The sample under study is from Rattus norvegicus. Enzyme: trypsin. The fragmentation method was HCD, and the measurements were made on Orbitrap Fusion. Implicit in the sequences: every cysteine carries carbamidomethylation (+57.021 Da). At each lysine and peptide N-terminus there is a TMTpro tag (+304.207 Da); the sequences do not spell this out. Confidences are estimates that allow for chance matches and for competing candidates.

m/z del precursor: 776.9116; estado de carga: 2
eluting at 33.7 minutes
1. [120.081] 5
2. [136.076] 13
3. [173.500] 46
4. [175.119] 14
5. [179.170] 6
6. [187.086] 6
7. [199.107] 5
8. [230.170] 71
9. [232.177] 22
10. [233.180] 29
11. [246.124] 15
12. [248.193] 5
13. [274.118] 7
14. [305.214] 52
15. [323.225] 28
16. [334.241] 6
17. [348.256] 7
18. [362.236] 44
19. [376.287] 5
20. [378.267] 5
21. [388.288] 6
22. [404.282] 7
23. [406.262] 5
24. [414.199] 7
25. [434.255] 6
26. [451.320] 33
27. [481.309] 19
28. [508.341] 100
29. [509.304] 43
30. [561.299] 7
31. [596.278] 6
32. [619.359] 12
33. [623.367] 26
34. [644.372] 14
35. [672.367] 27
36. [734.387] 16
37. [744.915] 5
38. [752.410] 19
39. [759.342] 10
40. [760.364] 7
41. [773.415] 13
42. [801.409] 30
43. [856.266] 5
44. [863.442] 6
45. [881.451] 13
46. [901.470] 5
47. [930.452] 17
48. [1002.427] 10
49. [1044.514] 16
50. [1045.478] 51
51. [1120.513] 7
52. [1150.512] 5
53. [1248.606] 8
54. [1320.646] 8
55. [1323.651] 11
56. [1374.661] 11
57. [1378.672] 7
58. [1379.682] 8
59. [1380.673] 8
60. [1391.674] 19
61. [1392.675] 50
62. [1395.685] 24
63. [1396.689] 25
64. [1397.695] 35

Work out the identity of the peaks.
508.341 y(2); 305.214 cleaved tag; 1045.478 b(6); 362.236 b(1); 509.304 b(2); 451.320 y(1); 801.409 b(4); 672.367 b(3); 623.367 y(3); 481.309 a(2); 752.410 y(4); 930.452 b(5); 1044.514 y(6); 644.372 a(3); 136.076 imm(Y); 773.415 a(4); 881.451 y(5); 334.241 a(1); 863.442 y(5)-H2O; 120.081 imm(F)

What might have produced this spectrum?
GFYEEDGK
Probability: 0.99